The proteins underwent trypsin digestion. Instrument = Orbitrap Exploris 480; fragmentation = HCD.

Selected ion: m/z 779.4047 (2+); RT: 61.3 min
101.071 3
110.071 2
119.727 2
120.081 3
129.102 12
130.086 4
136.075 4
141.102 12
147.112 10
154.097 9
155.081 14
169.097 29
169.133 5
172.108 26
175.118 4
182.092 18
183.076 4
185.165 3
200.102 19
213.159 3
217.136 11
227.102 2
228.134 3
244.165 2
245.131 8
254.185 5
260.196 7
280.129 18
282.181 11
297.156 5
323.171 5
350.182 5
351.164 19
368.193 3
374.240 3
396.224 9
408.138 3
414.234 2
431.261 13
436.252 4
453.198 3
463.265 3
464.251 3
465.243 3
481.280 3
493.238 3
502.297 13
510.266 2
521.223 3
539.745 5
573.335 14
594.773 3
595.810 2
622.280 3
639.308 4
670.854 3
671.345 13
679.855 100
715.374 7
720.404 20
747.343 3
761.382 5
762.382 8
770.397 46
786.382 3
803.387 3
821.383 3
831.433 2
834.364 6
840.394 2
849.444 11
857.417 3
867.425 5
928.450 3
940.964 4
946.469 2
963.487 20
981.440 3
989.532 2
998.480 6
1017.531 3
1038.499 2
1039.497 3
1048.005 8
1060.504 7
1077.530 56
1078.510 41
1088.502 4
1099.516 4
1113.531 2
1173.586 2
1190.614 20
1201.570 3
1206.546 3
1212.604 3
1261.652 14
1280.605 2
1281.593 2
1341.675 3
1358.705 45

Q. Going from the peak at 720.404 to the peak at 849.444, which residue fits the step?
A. The spacing of 129.040 matches glutamate (E), whose residue mass is 129.043.

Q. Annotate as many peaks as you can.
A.
679.855,y13 2+
1077.530,y10
770.397,p-H2O 2+
1358.705,y13
169.097,AP internal
172.108,a2
1190.614,y11
963.487,y9
720.404,y7
351.164,b4-NH3
200.102,b2
182.092,b2-H2O
280.129,b3-NH3
573.335,y6
1261.652,y12
671.345,y13-NH3 2+
502.297,y5
431.261,y4
129.102,y1-H2O
141.102,AP-CO internal
282.181,PAI internal
849.444,y8
147.112,y1
396.224,PAIN internal
715.374,y14 2+
1060.504,y10-NH3
260.196,y2
350.182,b4-H2O
297.156,b3
639.308,PAINNE internal
183.076,b2-NH3
130.086,y1-NH3
821.383,b8-NH3
464.251,b5-NH3
1341.675,y13-NH3
101.071,a1
481.280,b5
368.193,b4
374.240,y3
463.265,b5-H2O
120.081,imm(F)
1039.497,b10-H2O M+1
228.134,IN internal
670.854,y13-H2O 2+
1173.586,y11-NH3
510.266,PAINN internal
1280.605,b13-H2O
595.810,y11 2+
946.469,y9-NH3
1281.593,b13-NH3
831.433,y8-H2O
414.234,y4-NH3
1038.499,b10-H2O

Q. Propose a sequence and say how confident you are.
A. QAPAINNEFAAGNLK (prob. 99%)

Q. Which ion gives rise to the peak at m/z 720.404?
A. m/z 720.404 corresponds to y7, i.e. the last 7 residues (FAAGNLK), charge 1+.